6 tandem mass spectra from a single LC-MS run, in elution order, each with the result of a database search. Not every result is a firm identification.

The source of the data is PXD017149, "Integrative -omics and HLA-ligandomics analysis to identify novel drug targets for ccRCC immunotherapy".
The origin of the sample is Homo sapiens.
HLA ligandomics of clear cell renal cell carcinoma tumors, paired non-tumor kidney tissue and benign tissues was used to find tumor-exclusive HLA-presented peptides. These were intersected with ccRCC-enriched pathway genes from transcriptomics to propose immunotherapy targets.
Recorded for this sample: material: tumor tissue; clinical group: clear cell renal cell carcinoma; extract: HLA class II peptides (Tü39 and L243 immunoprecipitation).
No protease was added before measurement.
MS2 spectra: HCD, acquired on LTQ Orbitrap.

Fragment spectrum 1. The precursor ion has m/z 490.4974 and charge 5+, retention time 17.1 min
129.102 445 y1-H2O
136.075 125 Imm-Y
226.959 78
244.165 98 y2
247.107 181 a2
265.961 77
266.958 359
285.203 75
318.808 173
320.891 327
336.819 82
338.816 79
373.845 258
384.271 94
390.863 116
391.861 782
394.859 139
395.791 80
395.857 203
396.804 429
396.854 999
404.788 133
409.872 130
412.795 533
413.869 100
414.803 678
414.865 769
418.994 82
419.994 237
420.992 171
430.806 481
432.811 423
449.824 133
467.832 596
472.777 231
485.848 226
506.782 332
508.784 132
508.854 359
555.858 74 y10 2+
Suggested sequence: (pyro)-QYVVRKPLNKEGKKPRTKAPK
Reliability: 0.60

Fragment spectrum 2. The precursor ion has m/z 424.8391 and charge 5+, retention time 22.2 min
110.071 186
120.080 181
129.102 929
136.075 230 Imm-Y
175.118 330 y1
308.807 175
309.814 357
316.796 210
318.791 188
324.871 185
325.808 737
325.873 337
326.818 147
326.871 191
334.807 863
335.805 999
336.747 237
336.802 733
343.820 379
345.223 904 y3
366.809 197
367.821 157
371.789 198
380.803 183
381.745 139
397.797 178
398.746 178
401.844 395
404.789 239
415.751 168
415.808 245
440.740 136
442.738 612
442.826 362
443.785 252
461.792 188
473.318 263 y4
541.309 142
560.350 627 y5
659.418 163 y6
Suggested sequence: NSNRYERLKATQVSKGIR
Reliability: 0.90
Intensity explained: 19%

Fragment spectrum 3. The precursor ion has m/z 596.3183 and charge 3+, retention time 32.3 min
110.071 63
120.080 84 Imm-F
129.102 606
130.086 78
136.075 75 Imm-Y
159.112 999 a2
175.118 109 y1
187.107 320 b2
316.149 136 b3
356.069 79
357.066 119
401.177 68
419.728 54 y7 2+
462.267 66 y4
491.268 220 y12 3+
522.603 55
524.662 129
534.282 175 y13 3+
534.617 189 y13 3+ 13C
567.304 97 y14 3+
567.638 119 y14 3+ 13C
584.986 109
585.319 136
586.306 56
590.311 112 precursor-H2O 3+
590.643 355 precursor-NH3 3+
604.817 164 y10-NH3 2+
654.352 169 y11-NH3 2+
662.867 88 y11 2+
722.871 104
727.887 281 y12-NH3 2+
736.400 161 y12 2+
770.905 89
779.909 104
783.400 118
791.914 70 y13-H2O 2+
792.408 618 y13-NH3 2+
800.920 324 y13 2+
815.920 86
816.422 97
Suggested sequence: SVEFVCKRGYRLSSR
Reliability: 0.90
Intensity explained: 70%

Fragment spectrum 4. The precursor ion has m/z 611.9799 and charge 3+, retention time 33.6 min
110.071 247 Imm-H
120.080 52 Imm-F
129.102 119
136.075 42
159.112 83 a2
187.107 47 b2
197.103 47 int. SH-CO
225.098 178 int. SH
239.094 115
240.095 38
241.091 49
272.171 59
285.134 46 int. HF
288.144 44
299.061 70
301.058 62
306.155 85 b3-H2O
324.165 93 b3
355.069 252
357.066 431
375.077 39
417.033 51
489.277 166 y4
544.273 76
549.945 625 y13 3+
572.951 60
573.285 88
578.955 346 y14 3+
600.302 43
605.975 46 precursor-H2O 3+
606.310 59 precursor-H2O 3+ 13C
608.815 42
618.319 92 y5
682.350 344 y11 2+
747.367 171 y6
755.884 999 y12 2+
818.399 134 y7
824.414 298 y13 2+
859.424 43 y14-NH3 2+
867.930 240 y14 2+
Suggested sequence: VSHFFRELAEEKREG
Reliability: 0.99
Intensity explained: 73%

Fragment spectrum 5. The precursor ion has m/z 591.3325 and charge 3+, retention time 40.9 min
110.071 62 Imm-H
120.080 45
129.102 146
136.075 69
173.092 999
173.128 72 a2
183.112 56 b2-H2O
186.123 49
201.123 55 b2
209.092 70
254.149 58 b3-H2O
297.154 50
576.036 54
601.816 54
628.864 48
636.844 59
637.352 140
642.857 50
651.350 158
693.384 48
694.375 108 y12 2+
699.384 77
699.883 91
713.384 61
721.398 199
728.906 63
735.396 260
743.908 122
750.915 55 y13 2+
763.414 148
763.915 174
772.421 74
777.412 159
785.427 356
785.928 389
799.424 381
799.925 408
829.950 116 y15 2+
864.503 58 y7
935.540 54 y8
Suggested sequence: LSALSDLHAHKLRVDP
Reliability: 0.90
Intensity explained: 12%

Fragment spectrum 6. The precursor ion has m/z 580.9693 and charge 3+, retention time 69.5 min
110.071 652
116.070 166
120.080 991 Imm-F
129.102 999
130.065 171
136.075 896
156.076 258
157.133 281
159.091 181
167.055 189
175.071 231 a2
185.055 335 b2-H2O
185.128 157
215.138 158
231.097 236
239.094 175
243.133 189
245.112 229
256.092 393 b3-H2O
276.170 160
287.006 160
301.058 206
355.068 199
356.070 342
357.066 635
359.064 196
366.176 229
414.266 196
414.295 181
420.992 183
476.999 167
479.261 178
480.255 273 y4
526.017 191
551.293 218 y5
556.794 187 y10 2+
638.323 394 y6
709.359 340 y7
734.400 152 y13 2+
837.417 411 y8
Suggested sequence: DSALEIFKQASAFSRA
Reliability: 0.90
Intensity explained: 32%